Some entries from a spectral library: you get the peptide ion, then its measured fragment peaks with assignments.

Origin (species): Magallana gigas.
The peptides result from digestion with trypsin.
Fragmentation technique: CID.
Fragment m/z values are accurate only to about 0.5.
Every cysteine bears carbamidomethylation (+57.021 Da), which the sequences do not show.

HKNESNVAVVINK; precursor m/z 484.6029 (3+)
(338.34, 14)
(347.31, 9)
(374.19, 18) (y3)
(379.45, 10)
(382.56, 12)
(387.93, 27)
(391.44, 37)
(396.62, 42)
(397.37, 10)
(405.40, 33) (b7++)
(418.29, 13)
(420.62, 9)
(421.88, 30)
(423.14, 11)
(423.98, 9)
(426.63, 19)
(427.36, 13)
(432.05, 30)
(432.97, 12)
(440.58, 32) (b8++)
(441.46, 14)
(442.48, 11)
(448.40, 10)
(449.34, 12)
(451.45, 15)
(452.56, 17)
(453.55, 9)
(454.44, 8)
(455.39, 12)
(457.55, 13)
(458.47, 10)
(460.26, 15)
(461.12, 9)
(462.12, 8)
(463.14, 19)
(464.20, 23)
(466.16, 59)
(467.20, 44)
(468.46, 20)
(469.58, 13)
(470.53, 8)
(471.91, 31)
(472.83, 49)
(473.46, 48) (y4)
(474.62, 30)
(475.51, 100)
(476.33, 28)
(477.93, 31)
(539.63, 13)
(540.41, 8)
(566.48, 9)
(572.39, 64) (y5)
(573.46, 20) (y5 M+1)
(581.34, 12)
(596.49, 16) (b11++ or b5)
(606.38, 8)
(626.51, 10)
(632.10, 62)
(632.90, 36)
(643.45, 86) (y6)
(644.42, 26) (y6 M+1)
(653.57, 9) (b12++)
(658.40, 12)
(742.46, 10) (y7)
Estimated confidence: secure